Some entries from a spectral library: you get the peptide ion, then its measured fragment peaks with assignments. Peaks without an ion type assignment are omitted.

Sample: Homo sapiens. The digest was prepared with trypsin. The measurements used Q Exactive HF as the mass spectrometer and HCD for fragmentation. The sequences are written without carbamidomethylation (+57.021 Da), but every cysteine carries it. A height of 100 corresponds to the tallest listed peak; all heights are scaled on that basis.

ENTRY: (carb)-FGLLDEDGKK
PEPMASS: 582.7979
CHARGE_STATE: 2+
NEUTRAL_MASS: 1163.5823
m/z: 120.081; Int: 100 imm. F / m/z: 129.102; Int: 42 y1-H2O
m/z: 130.087; Int: 16 y1-NH3 / m/z: 143.118; Int: 10 internal GL-CO
m/z: 147.113; Int: 26 y1 / m/z: 163.086; Int: 38 a1
m/z: 171.113; Int: 9 internal GL / m/z: 186.123; Int: 10 internal GK
m/z: 191.082; Int: 20 b1 / m/z: 199.181; Int: 16 internal LL-CO
m/z: 227.175; Int: 12 internal LL / m/z: 248.103; Int: 41 b2
m/z: 332.228; Int: 15 y3 / m/z: 333.191; Int: 10 a3
m/z: 361.187; Int: 10 b3 / m/z: 447.258; Int: 7 y4
m/z: 576.301; Int: 13 y5 / m/z: 691.326; Int: 39 y6
m/z: 804.409; Int: 61 y7 / m/z: 917.498; Int: 12 y8
m/z: 974.517; Int: 38 y9
//
Chance of being right: 85%

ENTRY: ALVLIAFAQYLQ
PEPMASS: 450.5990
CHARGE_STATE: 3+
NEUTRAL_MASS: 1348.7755
m/z: 120.081; Int: 91 imm. F / m/z: 129.066; Int: 4 y1-H2O
m/z: 130.050; Int: 95 y1-NH3 / m/z: 136.076; Int: 71 imm. Y
m/z: 147.076; Int: 100 y1 / m/z: 157.134; Int: 69 a2
m/z: 185.129; Int: 66 b2 / m/z: 185.165; Int: 18 internal LV-CO
m/z: 191.118; Int: 14 internal AF-CO / m/z: 199.181; Int: 7 internal LI-CO
m/z: 200.103; Int: 41 internal AQ / m/z: 213.160; Int: 24 internal LV
m/z: 219.113; Int: 18 internal AF / m/z: 227.175; Int: 10 internal LI
m/z: 243.133; Int: 5 y2-NH3 / m/z: 249.160; Int: 13 internal YL-CO
m/z: 260.161; Int: 22 y2 / m/z: 264.133; Int: 11 internal QY-CO
m/z: 277.155; Int: 8 internal YL / m/z: 284.197; Int: 78 b3
m/z: 290.149; Int: 8 internal AFA / m/z: 292.129; Int: 6 internal QY
m/z: 298.212; Int: 18 internal LIA / m/z: 326.243; Int: 12 internal LVL
m/z: 332.197; Int: 7 internal IAF / m/z: 347.172; Int: 21 internal FAQ
m/z: 363.166; Int: 29 internal AQY / m/z: 369.287; Int: 9 a4
m/z: 397.280; Int: 49 b4 / m/z: 403.233; Int: 6 internal IAFA
m/z: 405.215; Int: 12 y3-H2O / m/z: 418.208; Int: 5 internal AFAQ
m/z: 423.227; Int: 4 y3 / m/z: 476.251; Int: 5 internal AQYL
m/z: 510.234; Int: 6 internal FAQY / m/z: 510.364; Int: 10 b5
m/z: 581.400; Int: 10 b6 / m/z: 728.465; Int: 6 b7
//
Chance of being right: 99%